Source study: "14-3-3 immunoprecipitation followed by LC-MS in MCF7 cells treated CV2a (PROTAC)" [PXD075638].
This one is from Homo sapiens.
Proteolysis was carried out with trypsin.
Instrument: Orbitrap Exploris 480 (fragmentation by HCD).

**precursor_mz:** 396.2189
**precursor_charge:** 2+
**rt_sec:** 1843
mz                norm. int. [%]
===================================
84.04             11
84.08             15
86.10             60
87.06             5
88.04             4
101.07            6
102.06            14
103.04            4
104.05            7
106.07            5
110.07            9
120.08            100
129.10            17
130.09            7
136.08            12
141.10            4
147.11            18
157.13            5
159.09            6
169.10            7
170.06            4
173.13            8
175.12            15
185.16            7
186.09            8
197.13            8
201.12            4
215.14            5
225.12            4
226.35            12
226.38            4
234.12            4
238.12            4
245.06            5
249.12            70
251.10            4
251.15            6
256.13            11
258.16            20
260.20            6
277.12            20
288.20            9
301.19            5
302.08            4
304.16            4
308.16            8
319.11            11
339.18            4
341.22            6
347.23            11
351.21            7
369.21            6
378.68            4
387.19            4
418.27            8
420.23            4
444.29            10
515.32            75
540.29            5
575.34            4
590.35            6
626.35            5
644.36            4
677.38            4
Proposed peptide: FEPASLK
Confidence in the match: 0.99
PTMs: none
Calculated mass: 790.4225 Da
Precursor mass error: +0.9 ppm
Share of listed intensity explained: 66%
Bonds covered: 6 of 6
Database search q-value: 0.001
Source protein: Myosin-9 (MYH9, P35579)
Neutral mass: 790.423 Da
Matched peaks: imm(E-H2O) 84.04, imm(K-NH3) 84.08, imm(L/I) 86.10, imm(E) 102.06, imm(F) 120.08, y1-H2O 129.10, y1-NH3 130.09, int(PA-CO) 141.10, y1 147.11, int(PA) 169.10, y4-NH3++ 201.12, int(PAS-H2O) 238.12, a2 249.12, int(PAS) 256.13, y5++ 258.16, y2 260.20, b2 277.12, y3 347.23, int(PASL) 369.21, y4 418.27, y5 515.32, y6-H2O 626.35, y6 644.36